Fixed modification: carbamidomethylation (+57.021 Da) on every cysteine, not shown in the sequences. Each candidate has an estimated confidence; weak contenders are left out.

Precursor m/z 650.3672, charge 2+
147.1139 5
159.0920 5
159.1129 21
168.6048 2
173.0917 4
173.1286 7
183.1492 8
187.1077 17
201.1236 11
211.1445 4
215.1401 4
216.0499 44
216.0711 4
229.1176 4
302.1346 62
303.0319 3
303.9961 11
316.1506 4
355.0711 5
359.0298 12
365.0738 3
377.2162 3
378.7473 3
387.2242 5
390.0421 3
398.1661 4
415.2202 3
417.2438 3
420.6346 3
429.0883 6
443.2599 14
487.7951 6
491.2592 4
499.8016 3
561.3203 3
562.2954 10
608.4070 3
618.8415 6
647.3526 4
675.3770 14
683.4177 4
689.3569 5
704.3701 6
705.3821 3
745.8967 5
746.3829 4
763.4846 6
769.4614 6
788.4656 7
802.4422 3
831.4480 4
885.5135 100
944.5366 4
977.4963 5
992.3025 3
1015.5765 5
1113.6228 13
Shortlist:
#1 SVDLPILANTTR, probability 99%
Modifications: none
Monoisotopic mass: 1298.7194 Da
Mass error: +0.3 ppm
Explained intensity: 58%
From protein: Heat shock 70 kDa protein 4L (hspa4l, X1WBR5)
Taxon: Danio rerio
Order not fixed by the main ion series: S1-V2, T10-R12
Peak assignments:
m/z 159.1129: a(2)
m/z 183.1492: internal LP-CO
m/z 187.1077: b(2)
m/z 201.1236: internal DL-CO
m/z 211.1445: internal LP
m/z 229.1176: internal DL
m/z 302.1346: b(3)
m/z 377.2162: y(3)
m/z 387.2242: a(4)
m/z 415.2202: b(4)
m/z 443.2599: y(8) 2+
m/z 491.2592: y(4)
m/z 499.8016: y(9) 2+
m/z 562.2954: y(5)
m/z 675.3770: y(6)
m/z 788.4656: y(7)
m/z 885.5135: y(8)
m/z 1113.6228: y(10)

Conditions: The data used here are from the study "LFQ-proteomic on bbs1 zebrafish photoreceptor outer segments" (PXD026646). The specimen is from Danio rerio. The sample: material: photoreceptor outer segments (retina); genotype: bbs1 knockout; time: adult, 5 months; extract: sucrose gradient enriched outer segments. Digestion enzyme: trypsin. Peptides were fragmented with HCD and the spectra were recorded on Q Exactive HF.